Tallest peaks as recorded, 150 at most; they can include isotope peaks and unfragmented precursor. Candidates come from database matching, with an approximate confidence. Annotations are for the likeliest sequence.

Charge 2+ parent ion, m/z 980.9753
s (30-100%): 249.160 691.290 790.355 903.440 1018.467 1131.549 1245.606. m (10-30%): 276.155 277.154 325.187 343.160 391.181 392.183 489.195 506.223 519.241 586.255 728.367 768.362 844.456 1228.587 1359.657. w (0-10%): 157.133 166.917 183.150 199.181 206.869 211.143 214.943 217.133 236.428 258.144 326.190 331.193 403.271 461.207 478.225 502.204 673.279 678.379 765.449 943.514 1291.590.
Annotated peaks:
y2 +EK: 276.155
y3 +D: 391.181
y4 +Q: 519.241
y6 +GD: 691.290
y7 +V: 790.355
y8 +L: 903.440
y9 +D: 1018.467
y10 +I: 1131.549
y11 +N: 1245.606
y13^2 +PL: 728.367
b2 +YL: 277.154
b3 +D: 392.183
b4 +N: 506.223
y2-H2O: 258.144
y6-H2O: 673.279
b4-NH3: 489.195
b5-NH3: 586.255
a2: 249.160
internal PL-CO: 183.150
internal PL: 211.143
internal NPL: 325.187
internal LDN: 343.160
internal NPL M+1: 326.190
Leading candidate: YLDNPLNIDLVGDQDEK [very strong]
Modified residues: none | Chemical formula: C85H133N21O32 | Calculated monoisotopic mass: 1959.9426 Da | Mass error: -3.3 ppm | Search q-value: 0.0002 | Neutral mass: 1959.936 Da | Order taken from the database: Y1-L2, P5-L6, G12-D13, E16-K17

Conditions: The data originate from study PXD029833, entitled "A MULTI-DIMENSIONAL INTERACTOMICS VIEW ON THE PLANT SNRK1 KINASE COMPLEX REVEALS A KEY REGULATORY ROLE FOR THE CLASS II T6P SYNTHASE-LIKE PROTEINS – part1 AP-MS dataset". Organism(s): Arabidopsis thaliana. Peptides were produced with trypsin as the protease.